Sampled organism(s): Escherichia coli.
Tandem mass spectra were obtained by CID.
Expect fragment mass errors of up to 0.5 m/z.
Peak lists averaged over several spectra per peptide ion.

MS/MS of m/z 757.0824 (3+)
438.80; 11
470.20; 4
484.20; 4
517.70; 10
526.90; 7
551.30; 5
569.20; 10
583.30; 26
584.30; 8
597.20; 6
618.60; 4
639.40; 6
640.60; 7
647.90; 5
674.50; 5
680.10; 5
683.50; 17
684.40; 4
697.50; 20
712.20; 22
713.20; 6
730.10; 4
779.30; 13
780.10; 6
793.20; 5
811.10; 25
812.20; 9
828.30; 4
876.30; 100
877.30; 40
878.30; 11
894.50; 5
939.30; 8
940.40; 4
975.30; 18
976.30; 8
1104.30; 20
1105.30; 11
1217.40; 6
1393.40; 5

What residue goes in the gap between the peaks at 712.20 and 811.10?
The separation is 98.90, consistent with valine (V) at residue mass 99.07.

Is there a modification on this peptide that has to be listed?
Yes, the peptide carries cyclisation to pyroglutamate on Q1.

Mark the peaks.
551.30 y5, 680.10 y6, 779.30 y7, 876.30 y8, 438.80 y8++, 975.30 y9, 1104.30 y10, 1217.40 y11, 730.10 y13++, 894.50 y16++, 597.20 b5, 712.20 b6, 811.10 b7, 939.30 b8, 470.20 b8++, 526.90 b9++, 583.30 b10++, 647.90 b11++, 1393.40 b12, 697.50 b12++, 793.20 b7-H2O, 517.70 b9-H2O++, 569.20 a5, 713.20 b6 iso1, 812.20 b7 iso1, 877.30 y8 iso1, 940.40 b8 iso1, 976.30 y9 iso1, 1105.30 y10 iso1

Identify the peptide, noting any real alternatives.
Q[Gln->pyro-Glu]LEKDDVKLIEVPVEYIAGK - 0.99

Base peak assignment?
Identity of m/z 876.30: y8 - the last 8 residues (PVEYIAGK), charge 1+.

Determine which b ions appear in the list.
b5, b6, b7, b8, b9, b10, b11 and b12.